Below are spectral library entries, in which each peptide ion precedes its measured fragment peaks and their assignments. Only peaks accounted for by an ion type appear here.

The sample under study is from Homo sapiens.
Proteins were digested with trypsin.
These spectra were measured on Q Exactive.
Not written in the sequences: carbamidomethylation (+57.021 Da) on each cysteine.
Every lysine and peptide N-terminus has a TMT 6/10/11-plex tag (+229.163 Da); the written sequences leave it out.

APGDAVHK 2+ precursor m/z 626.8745
230.170 (999) <tag ion>
376.277 (287) <y1>
301.207 (275) <b1>
952.548 (257) <y7>
513.334 (246) <y2>
273.213 (245) <a1>
570.310 (166) <b4>
110.072 (148) <imm H>
683.441 (133) <y4>
476.775 (123) <y7++>
641.346 (63) <b5>
341.147 (53) <int(PGDA)>
740.413 (51) <b6>
577.276 (42) <int(PGDAVH)>
612.405 (35) <y3>
Match probability: 99%

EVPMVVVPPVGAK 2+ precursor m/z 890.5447
797.508 (999) <y6>
359.212 (850) <b1>
458.281 (495) <b2>
230.170 (460) <tag ion>
785.443 (317) <b5>
884.512 (270) <b6>
686.374 (247) <b4>
700.455 (236) <y5>
430.286 (235) <a2>
504.334 (223) <y3>
331.218 (213) <a1>
376.275 (197) <y1>
328.169 (192) <int(VPM)>
427.237 (156) <int(VPMV)>
229.100 (130) <int(PM)>
757.447 (124) <a5>
983.579 (113) <b7>
896.575 (88) <y7>
447.313 (72) <y2>
555.333 (60) <b3>
603.403 (56) <y4>
658.378 (56) <a4>
201.105 (46) <int(PM-CO)>
526.305 (46) <int(PMVVV)>
856.516 (35) <a6>
422.240 (29) <int(PPVGA)>
294.180 (27) <int(VPP)>
955.584 (22) <a7>
351.202 (20) <int(PPVG)>
1322.807 (20) <y11>
197.128 (20) <int(VP)>
995.645 (15) <y8>
199.143 (14) <int(VV)>
Match probability: 99%

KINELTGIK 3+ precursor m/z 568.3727
230.170 (999) <tag ion>
915.603 (628) <a4>
943.598 (496) <b4>
376.275 (392) <y1>
814.555 (346) <b3>
559.433 (320) <a1>
587.428 (308) <b1>
546.381 (263) <y3>
647.429 (251) <y4>
672.517 (139) <a2>
1056.680 (124) <b5>
1028.687 (123) <a5>
1214.752 (112) <b7>
786.559 (108) <a3>
700.512 (103) <b2>
489.360 (78) <y2>
1157.730 (74) <b6>
1003.598 (57) <y7>
889.556 (39) <y6>
1116.679 (34) <y8>
357.177 (32) <int(INE)>
359.249 (29) <y1-NH3>
228.134 (29) <int(IN)>
629.422 (29) <y4-H2O>
244.093 (28) <int(NE)>
Match probability: 99%